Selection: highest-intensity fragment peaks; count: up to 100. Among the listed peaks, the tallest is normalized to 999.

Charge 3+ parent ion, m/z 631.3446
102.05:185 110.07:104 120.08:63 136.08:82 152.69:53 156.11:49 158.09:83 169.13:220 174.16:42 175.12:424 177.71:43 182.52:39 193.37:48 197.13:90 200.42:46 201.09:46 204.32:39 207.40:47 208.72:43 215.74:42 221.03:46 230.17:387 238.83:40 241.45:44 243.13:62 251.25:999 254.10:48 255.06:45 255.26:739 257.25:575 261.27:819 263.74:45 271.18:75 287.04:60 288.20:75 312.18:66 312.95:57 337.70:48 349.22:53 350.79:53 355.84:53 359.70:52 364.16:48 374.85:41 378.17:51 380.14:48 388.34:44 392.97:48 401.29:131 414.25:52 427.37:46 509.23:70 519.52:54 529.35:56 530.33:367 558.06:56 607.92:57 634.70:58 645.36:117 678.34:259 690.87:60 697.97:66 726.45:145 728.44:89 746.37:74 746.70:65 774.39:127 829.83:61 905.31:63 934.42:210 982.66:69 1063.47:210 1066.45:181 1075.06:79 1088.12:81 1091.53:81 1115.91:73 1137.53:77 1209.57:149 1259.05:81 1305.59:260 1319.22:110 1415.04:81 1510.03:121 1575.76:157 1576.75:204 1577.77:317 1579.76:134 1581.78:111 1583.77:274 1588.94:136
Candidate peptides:
- (tmt)-K(tmt)LEEC(cam)EDEILR: 0.99
PTMs: a TMT 6/10/11-plex tag on the N-terminus, a TMT 6/10/11-plex tag on K1 and carbamidomethylation on C5
Calculated mass: 1891.0127 Da
Protein: Dynein axonemal heavy chain 2 (MGAL_10B068513, A0A8B6HAM2)
Protein's organism: Mytilus galloprovincialis
Measured neutral mass: 1891.012 Da
Order not shown by the fragments: L2-E3
Assignments:
| m/z | ion |
|---|---|
| 175.12 | y1 |
| 288.20 | y2 |
| 401.29 | y3 |
| 530.33 | y4 |
| 645.36 | y5 |
| 774.39 | y6 |
| 934.42 | y7 |
| 1063.47 | y8 |
| 1305.59 | y10 |
| 746.37 | b8²⁺ |
| 158.09 | y1-NH3 |
| 271.18 | y2-NH3 |
| 102.05 | immonium E |
| 230.17 | cleaved tag |

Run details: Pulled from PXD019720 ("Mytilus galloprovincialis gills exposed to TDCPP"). Derived from Mytilus galloprovincialis. Sample conditions: run type: fraction series; material: gills; mixed conditions: control, solvent control (acetone) and TDCPP 10 µg/L at 7 and 28 days; extract: high pH reversed-phase peptide fraction; fraction: fraction 1. Digest: trypsin. Instrument of acquisition: LTQ Orbitrap Elite.